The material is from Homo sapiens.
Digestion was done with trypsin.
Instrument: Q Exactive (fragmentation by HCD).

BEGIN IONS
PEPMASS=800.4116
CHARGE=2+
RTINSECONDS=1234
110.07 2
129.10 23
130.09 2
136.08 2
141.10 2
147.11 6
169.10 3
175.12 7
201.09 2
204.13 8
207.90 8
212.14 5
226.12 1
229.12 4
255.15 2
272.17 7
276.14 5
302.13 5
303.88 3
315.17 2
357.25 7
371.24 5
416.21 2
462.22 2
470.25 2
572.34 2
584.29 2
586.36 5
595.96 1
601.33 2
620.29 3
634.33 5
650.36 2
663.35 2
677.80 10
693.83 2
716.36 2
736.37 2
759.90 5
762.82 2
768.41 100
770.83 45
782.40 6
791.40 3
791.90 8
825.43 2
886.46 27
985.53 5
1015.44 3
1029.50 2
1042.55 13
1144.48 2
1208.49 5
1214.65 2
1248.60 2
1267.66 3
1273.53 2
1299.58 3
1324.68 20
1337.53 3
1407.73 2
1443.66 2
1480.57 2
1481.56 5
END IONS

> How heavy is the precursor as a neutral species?
First m/z − 1.00728, then × 2: 1598.809 Da.

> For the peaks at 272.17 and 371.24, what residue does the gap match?
The peaks are 99.07 apart, matching valine (V) with residue mass 99.07.

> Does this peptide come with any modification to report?
Yes, as follows: oxidation on M2.

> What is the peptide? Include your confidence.
#1 KM(+15.99)GPQGVSPTTEVPR (prob. 99%)

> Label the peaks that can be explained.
{"768.41": "prec-CH4SO++", "886.46": "y8+", "1324.68": "y13+", "1042.55": "y10+", "791.90": "prec-NH3++", "175.12": "y1+", "272.17": "y2+", "782.40": "y7-NH3+", "371.24": "y3+", "985.53": "y9+", "276.14": "b2+", "212.14": "b2-CH4SO+", "634.33": "y12++", "791.40": "prec-H2O++", "1267.66": "y12+", "1407.73": "y14-CH4SO+", "255.15": "y2-NH3+", "650.36": "b7-CH4SO+", "601.33": "y5+", "736.37": "y14++"}

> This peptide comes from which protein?
Isoform 3 of Obscurin (OBSCN, Q5VST9-3), residues 6338 to 6352.